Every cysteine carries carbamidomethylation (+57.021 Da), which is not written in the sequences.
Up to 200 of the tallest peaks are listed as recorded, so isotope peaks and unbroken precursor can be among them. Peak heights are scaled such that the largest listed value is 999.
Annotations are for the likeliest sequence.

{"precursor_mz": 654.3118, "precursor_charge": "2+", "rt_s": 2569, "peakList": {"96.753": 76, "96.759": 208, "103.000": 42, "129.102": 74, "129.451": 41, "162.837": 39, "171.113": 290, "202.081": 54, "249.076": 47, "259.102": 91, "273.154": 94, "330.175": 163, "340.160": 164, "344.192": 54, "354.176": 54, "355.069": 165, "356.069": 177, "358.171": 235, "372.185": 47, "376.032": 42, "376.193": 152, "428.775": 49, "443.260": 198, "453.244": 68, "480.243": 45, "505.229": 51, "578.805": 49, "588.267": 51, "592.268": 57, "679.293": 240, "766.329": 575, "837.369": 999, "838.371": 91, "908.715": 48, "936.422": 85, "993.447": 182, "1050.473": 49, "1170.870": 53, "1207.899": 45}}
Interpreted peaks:
376.193 y3 +SNR
505.229 y4 +E
592.268 y5 +S
679.293 y6 +S
766.329 y7 +S
837.369 y8 +A
936.422 y9 +V
993.447 y10 +G
1050.473 y11 +G
171.113 b2 +IG
372.185 b5 +SGG
354.176 b5-H2O
453.244 b6-H2O
344.192 a5
202.081 internal SN
259.102 internal GSGG
838.371 y8 isotope
Leading candidate: IGSGGVASSSESNR
Match probability: 0.99
Calculated monoisotopic mass: 1306.6113 Da; Precursor mass error: -1.7 ppm; Matched intensity: 60%; Bond coverage: 10 of 13; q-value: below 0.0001; Protein match: Splicing factor 3A subunit 2 (TRIADDRAFT_63497, B3RL45); Residues whose order the peaks leave open: I1-G2, S12-R14

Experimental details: The sample comes from Trichoplax sp. H2. Sample details: material: whole animals. Digest: trypsin. MS instrument: Q Exactive | fragmentation: HCD.